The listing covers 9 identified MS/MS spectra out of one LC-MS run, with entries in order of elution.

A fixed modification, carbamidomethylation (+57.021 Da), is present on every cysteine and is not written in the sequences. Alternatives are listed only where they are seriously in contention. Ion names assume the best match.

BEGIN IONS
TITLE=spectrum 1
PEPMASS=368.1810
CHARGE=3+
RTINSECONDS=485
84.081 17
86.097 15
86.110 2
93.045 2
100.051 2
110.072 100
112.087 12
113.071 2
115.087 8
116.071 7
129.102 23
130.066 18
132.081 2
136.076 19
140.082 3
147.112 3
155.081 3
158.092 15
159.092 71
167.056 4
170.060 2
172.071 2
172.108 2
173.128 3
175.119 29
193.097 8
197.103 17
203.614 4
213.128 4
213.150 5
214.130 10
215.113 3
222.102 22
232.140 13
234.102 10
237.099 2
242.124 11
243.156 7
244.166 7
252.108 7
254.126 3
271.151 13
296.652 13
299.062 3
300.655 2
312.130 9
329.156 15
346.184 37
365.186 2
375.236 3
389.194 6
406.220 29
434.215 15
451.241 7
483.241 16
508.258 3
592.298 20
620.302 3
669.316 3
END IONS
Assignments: 175.119 [y1]; 232.140 [y2]; 346.184 [y3]; 483.241 [y4]; 242.124 [y4++]; 669.316 [y5]; 214.130 [b2]; 271.151 [b3]; 434.215 [b4]; 158.092 [y1-NH3]; 215.113 [y2-NH3]; 329.156 [y3-NH3]; 197.103 [b2-NH3]; 254.126 [b3-NH3]; 243.156 [a3]; 406.220 [a4]; 172.071 [int. NG]; 252.108 [int. HN]; 110.072 [Imm-H]; 112.087 [Imm-R-NH3]; 136.076 [Imm-Y]; 159.092 [Imm-W]
Assignment: GRGYWHNGR 0.99
Precursor mass error: -0.4 ppm; Intensity explained: 64%; Order taken from the database: G1-R2

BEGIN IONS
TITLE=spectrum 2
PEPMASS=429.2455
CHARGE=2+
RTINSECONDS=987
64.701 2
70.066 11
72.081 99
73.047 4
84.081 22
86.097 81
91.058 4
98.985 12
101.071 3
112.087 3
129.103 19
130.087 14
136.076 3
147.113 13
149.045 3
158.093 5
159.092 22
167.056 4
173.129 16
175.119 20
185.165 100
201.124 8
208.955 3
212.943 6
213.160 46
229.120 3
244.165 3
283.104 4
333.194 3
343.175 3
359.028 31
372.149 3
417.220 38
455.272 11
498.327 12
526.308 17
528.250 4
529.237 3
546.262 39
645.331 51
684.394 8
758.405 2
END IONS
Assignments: 175.119 [y1]; 417.220 [y4]; 546.262 [y5]; 645.331 [y6]; 213.160 [b2]; 158.093 [y1-NH3]; 343.175 [y3-NH3]; 528.250 [y5-H2O]; 529.237 [y5-NH3]; 185.165 [a2]; 372.149 [int. EGNA]; 72.081 [Imm-V]; 86.097 [Imm-L/I]; 112.087 [Imm-R-NH3]
Assignment: VLVEGNAR 0.99
Precursor mass error: -0.3 ppm; Intensity explained: 65%; From protein: Lon protease (lon, A0A1I7NGD9); Protein positions: 96-103; Order taken from the database: V1-L2, G5-A7

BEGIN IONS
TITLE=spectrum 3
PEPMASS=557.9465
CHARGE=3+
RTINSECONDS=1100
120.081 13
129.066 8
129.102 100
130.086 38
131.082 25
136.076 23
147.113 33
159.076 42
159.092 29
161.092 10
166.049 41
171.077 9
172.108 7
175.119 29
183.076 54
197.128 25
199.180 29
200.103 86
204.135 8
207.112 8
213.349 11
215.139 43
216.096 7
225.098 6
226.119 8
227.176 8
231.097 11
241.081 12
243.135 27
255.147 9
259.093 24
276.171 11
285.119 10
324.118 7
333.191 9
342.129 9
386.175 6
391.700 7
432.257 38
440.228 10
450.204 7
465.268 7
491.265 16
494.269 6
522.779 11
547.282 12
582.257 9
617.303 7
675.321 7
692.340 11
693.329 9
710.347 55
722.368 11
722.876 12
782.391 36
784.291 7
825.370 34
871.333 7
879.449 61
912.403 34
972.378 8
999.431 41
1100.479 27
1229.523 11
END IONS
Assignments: 147.113 [y1]; 333.191 [y2]; 491.265 [y4]; 782.391 [y7]; 391.700 [y7++]; 879.449 [y8]; 440.228 [y8++]; 159.076 [b2]; 216.096 [b3]; 129.102 [y1-H2O]; 130.086 [y1-NH3]; 285.119 [b4-H2O]; 131.082 [a2]; 120.081 [Imm-F]; 159.092 [Imm-W]
Assignment: TGGSTFKNPPGHSAWK 0.90
Precursor mass error: +0.7 ppm; Intensity explained: 33%; From protein: UDP-N-acetylenolpyruvoylglucosamine reductase (murB, N0B2P0); Protein positions: 224-239; Order taken from the database: T1-G2, S4-N8, P10-H12, S13-A14
Apparently also in the isolation window: AQIEETSSDYDREK (3+, m/z 557.59): 200.103 [b2]; 432.257 [y3]; 547.282 [y4]; 710.347 [y5]; 825.370 [y6]; 912.403 [y7]; 999.431 [y8]; 1100.479 [y9]; 1229.523 [y10]

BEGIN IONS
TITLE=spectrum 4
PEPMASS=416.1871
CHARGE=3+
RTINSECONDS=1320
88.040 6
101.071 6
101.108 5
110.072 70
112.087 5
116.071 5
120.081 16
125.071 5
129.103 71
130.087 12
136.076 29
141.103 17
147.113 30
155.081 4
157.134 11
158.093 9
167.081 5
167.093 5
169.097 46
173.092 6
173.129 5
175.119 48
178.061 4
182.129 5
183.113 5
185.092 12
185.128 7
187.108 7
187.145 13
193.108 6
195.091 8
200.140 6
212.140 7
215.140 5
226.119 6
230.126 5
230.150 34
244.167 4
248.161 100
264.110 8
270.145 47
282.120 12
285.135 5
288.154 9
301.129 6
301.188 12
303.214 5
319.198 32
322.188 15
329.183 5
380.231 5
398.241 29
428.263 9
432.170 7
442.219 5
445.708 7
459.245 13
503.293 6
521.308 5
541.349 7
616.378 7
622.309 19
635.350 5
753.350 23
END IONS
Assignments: 175.119 [y1]; 322.188 [y2]; 459.245 [y3]; 230.126 [y3++]; 622.309 [y4]; 753.350 [y5]; 445.708 [y6++]; 158.093 [y1-NH3]; 442.219 [y3-NH3]; 88.040 [a1]; 185.092 [a2]; 264.110 [int. SGH-H2O]; 282.120 [int. SGH]; 432.170 [int. HMY]; 110.072 [Imm-H]; 112.087 [Imm-R-NH3]; 120.081 [Imm-F]; 136.076 [Imm-Y]
Assignment: DPSGHMYHFR 0.99
Precursor mass error: +3.6 ppm; Intensity explained: 32%; Order taken from the database: D1-G4

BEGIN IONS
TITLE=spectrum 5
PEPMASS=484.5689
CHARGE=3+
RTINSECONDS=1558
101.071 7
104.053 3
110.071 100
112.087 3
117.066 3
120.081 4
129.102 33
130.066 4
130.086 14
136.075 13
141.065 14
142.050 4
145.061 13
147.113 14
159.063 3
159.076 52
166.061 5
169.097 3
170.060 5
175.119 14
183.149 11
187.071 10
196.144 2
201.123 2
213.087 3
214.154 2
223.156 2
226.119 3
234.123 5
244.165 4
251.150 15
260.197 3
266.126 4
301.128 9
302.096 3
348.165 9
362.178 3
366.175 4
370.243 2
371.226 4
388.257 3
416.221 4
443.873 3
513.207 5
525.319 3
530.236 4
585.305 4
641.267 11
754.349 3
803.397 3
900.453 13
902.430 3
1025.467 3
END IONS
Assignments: 147.113 [y1]; 260.197 [y2]; 388.257 [y3]; 525.319 [y4]; 803.397 [y6]; 900.453 [y7]; 187.071 [b2]; 302.096 [b3]; 129.102 [y1-H2O]; 130.086 [y1-NH3]; 370.243 [y3-H2O]; 371.226 [y3-NH3]; 159.076 [a2]; 213.087 [int. PD]; 223.156 [int. LH-CO]; 251.150 [int. LH]; 266.126 [int. HQ]; 301.128 [int. YH]; 366.175 [int. DLH]; 513.207 [int. HPDY]; 641.267 [int. PDYHQ]; 754.349 [int. PDYHQI]; 101.071 [Imm-Q]; 110.071 [Imm-H]; 136.075 [Imm-Y]
Assignment: DADLHPDYHQIK 0.99
Precursor mass error: +0.5 ppm; Intensity explained: 71%; From protein: Large ribosomal subunit protein bL31 (rpmE, N0BFF1); Protein positions: 4-15; Order taken from the database: D1-A2, L4-H5, D7-Y8

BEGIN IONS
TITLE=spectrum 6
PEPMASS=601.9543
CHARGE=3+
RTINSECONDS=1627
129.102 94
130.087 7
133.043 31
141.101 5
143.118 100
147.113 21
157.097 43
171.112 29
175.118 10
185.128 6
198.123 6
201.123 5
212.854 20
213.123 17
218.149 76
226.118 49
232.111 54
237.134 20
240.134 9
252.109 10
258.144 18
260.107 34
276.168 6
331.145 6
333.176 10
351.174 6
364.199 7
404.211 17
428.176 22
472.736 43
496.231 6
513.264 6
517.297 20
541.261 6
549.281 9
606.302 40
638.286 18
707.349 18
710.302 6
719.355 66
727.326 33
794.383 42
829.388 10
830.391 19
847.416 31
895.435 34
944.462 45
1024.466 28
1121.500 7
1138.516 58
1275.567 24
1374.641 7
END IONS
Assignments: 175.118 [y1]; 276.168 [y2]; 549.281 [y4]; 606.302 [y5]; 707.349 [y6]; 794.383 [y7]; 895.435 [y8]; 1024.466 [y9]; 1138.516 [y10]; 1275.567 [y11]; 638.286 [y11++]; 1374.641 [y12]; 171.112 [b2]; 331.145 [b3]; 1121.500 [y10-NH3]; 143.118 [a2]; 496.231 [int. CVVH]; 133.043 [Imm-C(cam)]
Assignment: AVCVVHNETSTGCLTR 0.99
Precursor mass error: +0.4 ppm; Intensity explained: 36%; Order taken from the database: A1-V2, C13-L14
Apparently also in the isolation window: GVTPQSDIADAK (2+, m/z 601.31): 147.113 [y1]; 157.097 [b2]; 218.149 [y2]; 258.144 [b3]; 333.176 [y3]; 404.211 [y4]; 517.297 [y5]; 719.355 [y7]; 847.416 [y8]; 944.462 [y9]

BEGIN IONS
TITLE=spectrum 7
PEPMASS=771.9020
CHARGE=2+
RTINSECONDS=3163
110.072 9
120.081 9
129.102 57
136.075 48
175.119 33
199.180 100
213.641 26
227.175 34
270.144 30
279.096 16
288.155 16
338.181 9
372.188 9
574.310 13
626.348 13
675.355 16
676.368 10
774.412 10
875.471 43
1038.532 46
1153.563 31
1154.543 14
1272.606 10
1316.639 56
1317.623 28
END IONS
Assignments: 175.119 [y1]; 338.181 [y2]; 574.310 [y4]; 675.355 [y5]; 875.471 [y7]; 1038.532 [y8]; 1153.563 [y9]; 227.175 [b2]; 199.180 [a2]; 279.096 [int. YD]; 110.072 [Imm-H]; 136.075 [Imm-Y]
Assignment: LIYDYTVTHVYR 0.99
Precursor mass error: +1.0 ppm; Intensity explained: 58%; From protein: Bifunctional uridylyltransferase/uridylyl-removing enzyme (glnD, A0A1I7NTU2); Protein positions: 83-94; Order taken from the database: T6-V7, H9-V10

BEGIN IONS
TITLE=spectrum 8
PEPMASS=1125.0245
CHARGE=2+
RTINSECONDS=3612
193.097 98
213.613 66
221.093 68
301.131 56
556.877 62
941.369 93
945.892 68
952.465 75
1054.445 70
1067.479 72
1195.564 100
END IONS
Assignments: 952.465 [y8]; 1067.479 [y9]; 1195.564 [y10]; 221.093 [b2]; 941.369 [b8]; 1054.445 [b9]; 945.892 [b16++]; 193.097 [a2]
Assignment: GYASFDYHIKDYEEGDLVK 0.90
Precursor mass error: +0.9 ppm; Intensity explained: 78%; From protein: Elongation factor 4 (lepA, N0AZK4); Protein positions: 467-485; Order taken from the database: G1-Y2, A3-H8, Y12-D16, L17-K19

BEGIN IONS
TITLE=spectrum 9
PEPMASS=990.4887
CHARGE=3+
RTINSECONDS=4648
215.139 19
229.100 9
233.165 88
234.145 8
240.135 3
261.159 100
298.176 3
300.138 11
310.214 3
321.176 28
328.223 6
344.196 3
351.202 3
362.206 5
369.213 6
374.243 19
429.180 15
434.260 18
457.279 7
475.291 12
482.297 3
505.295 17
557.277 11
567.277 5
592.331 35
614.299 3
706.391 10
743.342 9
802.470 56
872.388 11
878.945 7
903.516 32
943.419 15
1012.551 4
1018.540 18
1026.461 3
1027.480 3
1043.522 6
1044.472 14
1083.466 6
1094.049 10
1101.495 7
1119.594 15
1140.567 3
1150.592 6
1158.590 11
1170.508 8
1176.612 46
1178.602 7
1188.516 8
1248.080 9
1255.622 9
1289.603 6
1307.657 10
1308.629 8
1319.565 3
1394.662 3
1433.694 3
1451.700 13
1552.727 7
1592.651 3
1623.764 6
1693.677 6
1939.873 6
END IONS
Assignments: 234.145 [y2]; 321.176 [y3]; 434.260 [y4]; 505.295 [y5]; 592.331 [y6]; 802.470 [y8]; 903.516 [y9]; 1018.540 [y10]; 1119.594 [y11]; 1176.612 [y12]; 1307.657 [y13]; 1394.662 [y14]; 1451.700 [y15]; 1623.764 [y17]; 1248.080 [y25++]; 261.159 [b2]; 374.243 [b3]; 475.291 [b4]; 1158.590 [y12-H2O]; 1433.694 [y15-H2O]; 1289.603 [y26-H2O++]; 457.279 [b4-H2O]; 233.165 [a2]; 215.139 [int. LT]; 229.100 [int. PM]; 298.176 [int. PIS]; 300.138 [int. PMA]; 310.214 [int. LLT-H2O]; 328.223 [int. LLT]; 369.213 [int. PISA]; 429.180 [int. PMAE]; 482.297 [int. PISAL]; 557.277 [int. PMAEK]; 614.299 [int. PMAEKG]
Assignment: FLLTPMAEKGEEATGSMGTDTPISALSSK 0.99
Precursor mass error: +1.1 ppm; Intensity explained: 77%; From protein: Glutamate synthase [NADPH] large chain (SAMN04488557_0569, A0A1I7MWJ5); Protein positions: 499-527; Order taken from the database: F1-L2, P5-E12, A13-T14, P22-I23, S28-K29

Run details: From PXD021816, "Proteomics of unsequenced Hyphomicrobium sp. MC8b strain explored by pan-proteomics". Material from Hyphomicrobium sp. MC8b was analysed. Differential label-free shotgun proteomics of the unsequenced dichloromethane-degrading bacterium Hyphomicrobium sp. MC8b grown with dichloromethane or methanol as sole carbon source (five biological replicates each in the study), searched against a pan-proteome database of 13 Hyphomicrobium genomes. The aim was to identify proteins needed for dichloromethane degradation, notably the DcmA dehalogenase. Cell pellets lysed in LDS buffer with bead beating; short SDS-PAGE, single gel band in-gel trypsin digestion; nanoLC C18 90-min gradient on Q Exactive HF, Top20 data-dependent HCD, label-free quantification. Recorded for this sample: strain: MC8b; material: cells; medium: mineral minimal medium; time: exponential phase; genome: PRJEB40967. Digestion enzyme: trypsin. The spectra were recorded on Q Exactive HF.